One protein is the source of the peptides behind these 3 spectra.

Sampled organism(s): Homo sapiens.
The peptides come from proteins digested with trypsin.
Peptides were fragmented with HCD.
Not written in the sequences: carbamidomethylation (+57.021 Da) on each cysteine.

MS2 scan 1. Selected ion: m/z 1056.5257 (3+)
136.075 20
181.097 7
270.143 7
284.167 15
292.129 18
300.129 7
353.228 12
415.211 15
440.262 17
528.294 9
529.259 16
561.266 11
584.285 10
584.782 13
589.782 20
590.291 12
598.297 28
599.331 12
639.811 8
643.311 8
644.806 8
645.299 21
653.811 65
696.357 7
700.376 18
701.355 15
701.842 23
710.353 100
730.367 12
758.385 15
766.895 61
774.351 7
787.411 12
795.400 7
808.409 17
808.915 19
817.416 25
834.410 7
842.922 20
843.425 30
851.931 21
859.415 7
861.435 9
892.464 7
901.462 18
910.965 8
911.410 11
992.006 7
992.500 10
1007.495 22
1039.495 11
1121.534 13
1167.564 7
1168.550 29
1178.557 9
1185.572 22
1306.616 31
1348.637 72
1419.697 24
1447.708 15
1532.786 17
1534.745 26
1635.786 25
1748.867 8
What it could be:
#1 RPVSPYSGYNGQLLTSVYQPTEMALMHK | 99%
Interpreted peaks: y2 +HK = 284.17; y3 +M = 415.21; y4 +L = 528.29; y5 +A = 599.33; y6 +M = 730.37; y7 +E = 859.42; y9 2+ +PT = 529.26; y10 +Q = 1185.57; y11 +Y = 1348.64; y12 +V = 1447.71; y13 +S = 1534.75; y14 +T = 1635.79; y15 +L = 1748.87; b3 +RPV = 353.23; b4 +S = 440.26; b6 +PY = 700.38; b7 +S = 787.41; b9 +GY = 1007.50; b10 +N = 1121.53; b10 2+ = 561.27; b11 +G = 1178.56; b11 2+ = 589.78; b12 +Q = 1306.62; b12 2+ = 653.81; b13 +L = 1419.70; b13 2+ = 710.35; b14 +L = 1532.79; b14 2+ = 766.90; b15 2+ +T = 817.42; b18 2+ +SVY = 992.01; y9-H2O = 1039.50; y10-H2O = 1167.56; y10-NH3 = 1168.55; y10-H2O 2+ = 584.29; y10-NH3 2+ = 584.78; b12-H2O 2+ = 644.81; b12-NH3 2+ = 645.30; b13-H2O 2+ = 701.36; b13-NH3 2+ = 701.84; b14-NH3 2+ = 758.39; b15-H2O 2+ = 808.41; b16-H2O 2+ = 851.93; b17-H2O 2+ = 901.46; internal YQ = 292.13; internal NGQ = 300.13; internal PTEMAL = 643.31; imm Y = 136.08; b15-H2O 2+ iso1 = 808.92; b18 2+ iso1 = 992.50

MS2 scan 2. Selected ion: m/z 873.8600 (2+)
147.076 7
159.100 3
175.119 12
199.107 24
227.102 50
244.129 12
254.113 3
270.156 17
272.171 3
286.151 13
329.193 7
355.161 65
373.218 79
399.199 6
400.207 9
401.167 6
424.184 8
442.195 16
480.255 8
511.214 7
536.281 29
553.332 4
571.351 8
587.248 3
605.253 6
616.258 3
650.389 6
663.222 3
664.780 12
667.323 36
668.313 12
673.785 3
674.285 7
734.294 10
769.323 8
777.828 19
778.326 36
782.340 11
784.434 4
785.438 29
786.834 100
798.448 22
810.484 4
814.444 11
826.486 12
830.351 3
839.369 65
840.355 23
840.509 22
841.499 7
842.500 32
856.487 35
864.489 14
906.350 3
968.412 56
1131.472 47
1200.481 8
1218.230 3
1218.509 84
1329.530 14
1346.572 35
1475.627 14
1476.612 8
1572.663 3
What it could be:
#1 SSPEQSYQ[Deamidated]GDMYPTR | 90%
Interpreted peaks: y1 +R = 175.12; y3 +PT = 373.22; y4 +Y = 536.28; y5 +M = 667.32; y7 +GD = 839.37; y8 +Q[Deamidated] = 968.41; y9 +Y = 1131.47; y10 +S = 1218.51; y11 +Q = 1346.57; y11 2+ = 673.79; y13 +PE = 1572.66; y13 2+ = 786.83; y14 2+ +S = 830.35; b4 = 401.17; b6 +QS = 616.26; y11-NH3 = 1329.53; y11-H2O 2+ = 664.78; y13-H2O 2+ = 777.83; y13-NH3 2+ = 778.33; b3-H2O = 254.11; b5-H2O = 511.21; a2 = 147.08; a3 = 244.13; internal PT = 199.11; internal PE = 227.10; internal PEQ = 355.16; internal SPEQ = 442.20; internal PEQSY = 605.25; internal PEQSYQ[Deamidated] = 734.29

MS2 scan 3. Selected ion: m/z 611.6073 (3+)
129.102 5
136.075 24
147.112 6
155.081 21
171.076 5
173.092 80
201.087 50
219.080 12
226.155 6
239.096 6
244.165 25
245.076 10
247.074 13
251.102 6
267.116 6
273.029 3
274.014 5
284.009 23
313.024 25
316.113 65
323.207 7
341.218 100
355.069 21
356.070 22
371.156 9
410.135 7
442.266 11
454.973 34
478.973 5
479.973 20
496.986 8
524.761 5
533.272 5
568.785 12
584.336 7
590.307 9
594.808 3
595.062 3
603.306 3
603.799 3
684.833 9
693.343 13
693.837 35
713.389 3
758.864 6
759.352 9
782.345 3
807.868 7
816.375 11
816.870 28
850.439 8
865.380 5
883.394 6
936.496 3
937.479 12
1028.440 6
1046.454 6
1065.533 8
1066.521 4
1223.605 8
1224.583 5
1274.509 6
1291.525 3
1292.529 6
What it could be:
#1 AEDMYSAQSHQ[Deamidated]AATPPK | 99%
Interpreted peaks: y1 +K = 147.11; y2 +P = 244.17; y3 +P = 341.22; y4 +T = 442.27; y6 +AA = 584.34; y7 +Q[Deamidated] = 713.39; y8 +H = 850.44; y9 +S = 937.48; y10 +Q = 1065.53; y10 2+ = 533.27; y11 2+ +A = 568.79; y12 +S = 1223.61; y13 2+ +Y = 693.84; y14 2+ +M = 759.35; y15 2+ +D = 816.87; b2 +AE = 201.09; b3 +D = 316.11; y1-H2O = 129.10; y2-H2O = 226.16; y3-H2O = 323.21; y10-NH3 2+ = 524.76; y12-H2O 2+ = 603.31; y12-NH3 2+ = 603.80; y13-H2O 2+ = 684.83; y15-H2O 2+ = 807.87; a2 = 173.09; internal DM-CO = 219.08; internal ED = 245.08; internal DM = 247.07; internal YS = 251.10; internal DMY = 410.14; imm Y = 136.08

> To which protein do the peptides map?
G-protein coupled receptor family C group 5 member C (GPRC5C, Q9NQ84).

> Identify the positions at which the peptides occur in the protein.
SSPEQSYQGDMYPTR (306-320), RPVSPYSGYNGQLLTSVYQPTEMALMHK (353-380), AEDMYSAQSHQAATPPK (410-426).

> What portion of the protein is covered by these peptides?
They cover 14% of the protein, 60 of its 441 residues.